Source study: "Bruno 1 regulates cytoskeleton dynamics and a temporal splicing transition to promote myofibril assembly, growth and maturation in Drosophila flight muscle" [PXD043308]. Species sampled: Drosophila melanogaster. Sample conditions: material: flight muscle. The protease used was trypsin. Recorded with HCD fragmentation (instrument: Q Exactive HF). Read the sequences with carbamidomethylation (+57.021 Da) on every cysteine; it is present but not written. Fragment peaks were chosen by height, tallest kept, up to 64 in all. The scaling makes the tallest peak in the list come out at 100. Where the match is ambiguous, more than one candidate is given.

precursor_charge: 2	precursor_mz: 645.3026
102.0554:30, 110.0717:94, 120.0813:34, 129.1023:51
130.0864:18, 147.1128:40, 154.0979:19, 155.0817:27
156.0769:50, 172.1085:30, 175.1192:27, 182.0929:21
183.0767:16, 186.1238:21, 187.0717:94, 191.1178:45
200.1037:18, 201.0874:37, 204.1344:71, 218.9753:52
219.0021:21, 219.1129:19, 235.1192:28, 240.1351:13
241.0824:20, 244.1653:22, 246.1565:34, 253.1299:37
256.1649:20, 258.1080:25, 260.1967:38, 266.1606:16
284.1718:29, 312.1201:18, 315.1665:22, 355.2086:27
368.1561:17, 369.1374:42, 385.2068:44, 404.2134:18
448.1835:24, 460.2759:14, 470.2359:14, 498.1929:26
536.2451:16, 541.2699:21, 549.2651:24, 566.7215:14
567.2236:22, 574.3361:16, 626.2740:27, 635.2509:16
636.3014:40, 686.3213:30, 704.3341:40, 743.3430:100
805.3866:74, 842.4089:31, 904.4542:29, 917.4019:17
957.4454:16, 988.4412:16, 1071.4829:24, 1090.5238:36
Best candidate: AFNDVGHSSEAR
Assignment confidence: probable
Not ruled out: none
PTMs: none; Chemical formula: C53H80N18O20; Precursor mass error: +8.5 ppm; Matched intensity: 27%; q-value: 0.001; Observed mass: 1288.591 Da; Stretches of unproven order: A1-F2, S8-E10
Fragment matches: {"immonium E": 102.0554, "immonium H": 110.0717, "immonium F": 120.0813, "y1": 175.1192, "a2": 191.1178, "b2": 219.1129, "y2": 246.1565, "b4": 448.1835, "y10^2+": 536.2451, "y5": 549.2651, "y6": 686.3213, "y7": 743.3430, "y8": 842.4089, "y9": 957.4454, "y10": 1071.4829}